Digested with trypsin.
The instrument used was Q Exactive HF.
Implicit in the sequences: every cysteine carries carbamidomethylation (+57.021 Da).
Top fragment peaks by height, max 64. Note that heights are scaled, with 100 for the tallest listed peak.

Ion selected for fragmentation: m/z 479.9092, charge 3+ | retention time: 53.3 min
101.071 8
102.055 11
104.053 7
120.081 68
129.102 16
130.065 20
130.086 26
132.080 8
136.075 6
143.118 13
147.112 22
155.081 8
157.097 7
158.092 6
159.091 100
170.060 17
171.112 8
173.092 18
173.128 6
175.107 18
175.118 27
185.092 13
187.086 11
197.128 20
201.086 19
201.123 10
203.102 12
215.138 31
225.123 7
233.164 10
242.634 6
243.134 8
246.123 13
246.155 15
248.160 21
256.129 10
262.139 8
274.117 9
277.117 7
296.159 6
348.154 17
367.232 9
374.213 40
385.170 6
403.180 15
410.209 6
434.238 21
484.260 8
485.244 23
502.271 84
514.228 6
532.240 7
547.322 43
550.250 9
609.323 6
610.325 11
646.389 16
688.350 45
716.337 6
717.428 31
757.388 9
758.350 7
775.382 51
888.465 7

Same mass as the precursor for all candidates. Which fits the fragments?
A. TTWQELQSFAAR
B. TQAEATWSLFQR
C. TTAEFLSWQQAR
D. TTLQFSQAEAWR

Final answer: C, TTAEFLSWQQAR. b and y ions matched in the spectrum: 3 for A, 1 for B, 10 for C and 2 for D.

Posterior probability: 99%
Ions assigned: 101.07 = Q immonium; 102.06 = E immonium; 120.08 = F immonium; 155.08 = internal TA-H2O; 158.09 = y1-NH3; 159.09 = W immonium; 173.09 = internal TA; 173.13 = internal LS-CO; 175.11 = a2; 175.12 = y1; 185.09 = b2-H2O; 201.09 = internal AE; 201.12 = internal LS; 203.10 = b2; 246.12 = internal SW-CO; 246.16 = y2; 256.13 = b3-H2O; 274.12 = internal SW; 277.12 = internal EF; 348.15 = internal AEF; 374.21 = y3; 385.17 = b4-H2O; 403.18 = b4; 484.26 = y4-H2O; 485.24 = y4-NH3; 502.27 = y4; 532.24 = b5-H2O; 550.25 = b5; 688.35 = y5; 758.35 = y6-NH3; 775.38 = y6; 888.47 = y7